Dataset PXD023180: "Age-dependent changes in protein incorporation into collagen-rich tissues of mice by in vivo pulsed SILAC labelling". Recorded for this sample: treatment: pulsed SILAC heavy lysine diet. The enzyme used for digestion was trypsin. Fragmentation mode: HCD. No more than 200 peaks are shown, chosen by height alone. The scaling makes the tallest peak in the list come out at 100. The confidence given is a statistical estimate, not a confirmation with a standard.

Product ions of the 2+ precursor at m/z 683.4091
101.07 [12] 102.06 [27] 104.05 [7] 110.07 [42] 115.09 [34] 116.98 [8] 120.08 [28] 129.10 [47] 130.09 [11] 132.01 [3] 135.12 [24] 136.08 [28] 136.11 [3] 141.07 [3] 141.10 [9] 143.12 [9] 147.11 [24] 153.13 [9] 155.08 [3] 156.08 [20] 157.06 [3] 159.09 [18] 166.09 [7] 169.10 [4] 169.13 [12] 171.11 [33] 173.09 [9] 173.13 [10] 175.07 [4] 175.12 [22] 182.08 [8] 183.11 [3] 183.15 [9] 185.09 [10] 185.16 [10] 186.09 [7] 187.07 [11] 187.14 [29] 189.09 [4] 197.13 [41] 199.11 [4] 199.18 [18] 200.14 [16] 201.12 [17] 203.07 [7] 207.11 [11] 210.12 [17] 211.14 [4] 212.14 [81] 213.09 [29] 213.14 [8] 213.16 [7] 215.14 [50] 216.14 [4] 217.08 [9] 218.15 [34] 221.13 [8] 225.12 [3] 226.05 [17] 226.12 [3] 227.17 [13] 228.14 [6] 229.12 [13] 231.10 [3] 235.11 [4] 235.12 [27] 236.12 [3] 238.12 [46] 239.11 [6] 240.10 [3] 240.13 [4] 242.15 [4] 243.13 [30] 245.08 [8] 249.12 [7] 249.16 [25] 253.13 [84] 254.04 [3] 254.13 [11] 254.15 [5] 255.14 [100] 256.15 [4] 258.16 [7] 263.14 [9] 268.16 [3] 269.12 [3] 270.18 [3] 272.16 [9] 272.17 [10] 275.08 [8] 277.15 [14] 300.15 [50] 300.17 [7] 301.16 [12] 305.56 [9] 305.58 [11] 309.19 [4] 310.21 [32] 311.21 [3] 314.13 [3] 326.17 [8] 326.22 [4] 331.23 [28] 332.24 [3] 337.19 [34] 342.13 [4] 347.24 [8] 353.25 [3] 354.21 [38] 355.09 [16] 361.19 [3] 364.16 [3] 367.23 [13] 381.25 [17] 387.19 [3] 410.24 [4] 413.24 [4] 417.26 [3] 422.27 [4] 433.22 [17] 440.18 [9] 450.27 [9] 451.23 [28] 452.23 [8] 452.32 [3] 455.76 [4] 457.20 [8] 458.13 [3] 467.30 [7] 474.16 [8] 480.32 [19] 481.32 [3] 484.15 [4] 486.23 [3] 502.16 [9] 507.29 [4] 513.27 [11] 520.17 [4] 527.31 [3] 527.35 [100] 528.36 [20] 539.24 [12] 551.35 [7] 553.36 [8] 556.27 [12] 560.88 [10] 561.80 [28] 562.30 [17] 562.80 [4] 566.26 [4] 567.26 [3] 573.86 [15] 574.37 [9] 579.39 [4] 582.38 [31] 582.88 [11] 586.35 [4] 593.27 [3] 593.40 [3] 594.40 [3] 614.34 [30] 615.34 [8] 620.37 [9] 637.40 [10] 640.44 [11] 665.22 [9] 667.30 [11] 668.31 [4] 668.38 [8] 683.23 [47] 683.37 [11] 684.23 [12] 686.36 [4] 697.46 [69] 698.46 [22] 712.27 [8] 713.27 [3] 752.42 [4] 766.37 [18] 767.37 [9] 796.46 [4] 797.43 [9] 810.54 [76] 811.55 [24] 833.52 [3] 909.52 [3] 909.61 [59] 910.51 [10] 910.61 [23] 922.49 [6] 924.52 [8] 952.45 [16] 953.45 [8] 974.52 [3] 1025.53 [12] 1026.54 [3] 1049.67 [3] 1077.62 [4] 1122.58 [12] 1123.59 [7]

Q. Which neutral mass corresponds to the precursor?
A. Result 1364.804 Da; calc: (m/z − 1.00728) × 2.

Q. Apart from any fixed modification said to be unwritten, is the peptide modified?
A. Yes, the peptide bears citrullination on R4.

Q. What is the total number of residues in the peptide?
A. The peptide has 13 residues.

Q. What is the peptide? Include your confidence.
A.
1. SDPR[Deamidated]VLGIPVIAK (90%)

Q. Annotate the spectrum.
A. 129.10 y_1-H2O, 130.09 y_1-NH3, 147.11 y_1, 175.07 a_2, 200.14 y_2-H2O, 201.12 y_2-NH3, 203.07 b_2, 218.15 y_2, 268.16 int. GIP, 270.18 int. VLG, 310.21 int. IPV, 331.23 y_3, 332.24 y_3 13C, 354.21 int. PR[Deamidated]V, 367.23 int. GIPV, 381.25 int. LGIP, 440.18 b_4-NH3, 457.20 b_4, 467.30 int. PR[Deamidated]VL, 527.35 y_5, 528.36 y_5 13C, 539.24 b_5-NH3, 556.27 b_5, 573.86 y_11-NH3 2+, 574.37 y_11-NH3 2+ 13C, 582.38 y_11 2+, 582.88 y_11 2+ 13C, 637.40 int. PR[Deamidated]VLGI, 640.44 y_6, 697.46 y_7, 698.46 y_7 13C, 810.54 y_8, 811.55 y_8 13C, 909.61 y_9, 910.61 y_9 13C, 1049.67 y_10-NH3